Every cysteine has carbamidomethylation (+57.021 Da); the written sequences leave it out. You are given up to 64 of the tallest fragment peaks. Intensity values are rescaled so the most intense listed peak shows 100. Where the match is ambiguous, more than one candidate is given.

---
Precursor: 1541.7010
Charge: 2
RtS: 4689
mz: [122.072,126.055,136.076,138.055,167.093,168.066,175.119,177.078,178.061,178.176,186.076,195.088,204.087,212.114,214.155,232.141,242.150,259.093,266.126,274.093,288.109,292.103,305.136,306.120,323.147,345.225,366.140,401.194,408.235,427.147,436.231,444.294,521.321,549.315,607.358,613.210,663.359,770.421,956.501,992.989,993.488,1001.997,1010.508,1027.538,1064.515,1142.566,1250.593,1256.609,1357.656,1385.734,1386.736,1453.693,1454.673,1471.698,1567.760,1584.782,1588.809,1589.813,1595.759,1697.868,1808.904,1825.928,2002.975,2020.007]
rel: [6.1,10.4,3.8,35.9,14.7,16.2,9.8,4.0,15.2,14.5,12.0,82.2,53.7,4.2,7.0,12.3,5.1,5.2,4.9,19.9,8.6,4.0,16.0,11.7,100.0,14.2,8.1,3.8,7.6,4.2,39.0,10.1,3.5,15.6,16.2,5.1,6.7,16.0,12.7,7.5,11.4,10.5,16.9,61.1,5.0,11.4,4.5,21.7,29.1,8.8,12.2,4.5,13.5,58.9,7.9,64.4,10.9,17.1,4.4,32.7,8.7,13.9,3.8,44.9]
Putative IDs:
1. GHQILNT[+1062.3864]NDAWYYVLGR: 0.90
Modifications: O-linked sugar of composition HexNAc3Hex1NeuAc1 on T7
Formula: C133H200N30O54
Calculated mass: 3081.3826 Da
Share of listed intensity explained: 85%
Bonds covered: 15 of 16
Observed mass: 3081.387 Da
Assigned peaks:
175.12	y(1)
232.14	y(2)
345.23	y(3)
444.29	y(4)
607.36	y(5)
770.42	y(6)
956.50	y(7)
1027.54	y(8)
1142.57	y(9)
1256.61	y(10)
1357.66	y(11)
1471.70	y(12)
1584.78	y(13)
1697.87	y(14)
1825.93	y(15)
195.09	b(2)
323.15	b(3)
436.23	b(4)
549.32	b(5)
663.36	b(6)
1064.52	b(10)
1250.59	b(11)
1010.51	y(8)-NH3
1453.69	y(12)-H2O
1454.67	y(12)-NH3
1567.76	y(13)-NH3
1808.90	y(15)-NH3
177.08	b(2)-H2O
305.14	b(3)-H2O
306.12	b(3)-NH3
167.09	a(2)
408.24	a(4)
521.32	a(5)
138.06	HexNAc fragment oxonium
168.07	HexNAc-2H2O oxonium
186.08	HexNAc-H2O oxonium
204.09	HexNAc oxonium
274.09	NeuAc-H2O oxonium
292.10	NeuAc oxonium
366.14	HexHexNAc oxonium
2020.01	Y0
214.16	internal-QI-CO
242.15	internal-QI
266.13	internal-HQ
136.08	Imm-Y

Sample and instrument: The proteins underwent trypsin digestion. Recorded with HCD fragmentation (instrument: Orbitrap Fusion Lumos).